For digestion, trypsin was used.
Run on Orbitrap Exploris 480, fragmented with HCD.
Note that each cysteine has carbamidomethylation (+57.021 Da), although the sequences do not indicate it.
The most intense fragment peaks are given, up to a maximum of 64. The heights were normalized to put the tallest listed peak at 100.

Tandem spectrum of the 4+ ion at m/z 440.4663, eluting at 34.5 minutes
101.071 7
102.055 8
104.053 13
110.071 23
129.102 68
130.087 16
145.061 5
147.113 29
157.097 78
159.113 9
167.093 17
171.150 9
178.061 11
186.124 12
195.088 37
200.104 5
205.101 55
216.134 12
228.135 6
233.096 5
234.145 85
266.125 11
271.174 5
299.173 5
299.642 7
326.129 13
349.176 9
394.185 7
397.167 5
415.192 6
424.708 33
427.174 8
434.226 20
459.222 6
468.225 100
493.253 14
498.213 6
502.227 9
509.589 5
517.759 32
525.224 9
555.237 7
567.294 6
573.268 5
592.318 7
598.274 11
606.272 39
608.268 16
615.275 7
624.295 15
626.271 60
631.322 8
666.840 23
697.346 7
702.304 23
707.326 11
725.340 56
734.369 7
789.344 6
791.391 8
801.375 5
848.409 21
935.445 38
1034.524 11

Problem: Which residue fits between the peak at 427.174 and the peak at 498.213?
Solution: Gap 71.039: alanine (A), residue mass 71.037.

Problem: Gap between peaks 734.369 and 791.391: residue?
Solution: With a residue mass of 57.021, glycine (G) matches the gap of 57.022.

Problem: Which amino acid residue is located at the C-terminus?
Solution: The residue is lysine (K).

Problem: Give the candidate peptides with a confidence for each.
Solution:
#1 TMGHAGAVVSGGKGDAESK [0.99]

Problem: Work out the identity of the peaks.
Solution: E immonium (102.055), M immonium (104.053), H immonium (110.071), y1-H2O (129.102), y1-NH3 (130.087), internal SG (145.061), y1 (147.113), internal GH-CO (167.093), internal GK (186.124), internal GH (195.088), internal AGA (200.104), a2 (205.101), y2-H2O (216.134), internal GAV (228.135), b2 (233.096), y2 (234.145), y5-H2O²⁺ (266.125), internal AGAV (299.173), internal MGH (326.129), internal MGHA (397.167), y9²⁺ (424.708), b4 (427.174), y4 (434.226), y10-H2O²⁺ (459.222), y10²⁺ (468.225), b5 (498.213), y17³⁺ (509.589), y11²⁺ (517.759), b6 (555.237), y12²⁺ (567.294), a7 (598.274), y6 (606.272), b7-H2O (608.268), b7 (626.271), y14²⁺ (631.322), y15²⁺ (666.840), a8 (697.346), b8-H2O (707.326), b8 (725.340), y7 (734.369), y8 (791.391), y9 (848.409), y10 (935.445)

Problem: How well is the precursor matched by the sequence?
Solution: Theoretical m/z = 440.4664, thus error = -0.3 ppm.

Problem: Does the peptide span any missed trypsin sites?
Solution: Cleavage did not occur after K13; the total is 1.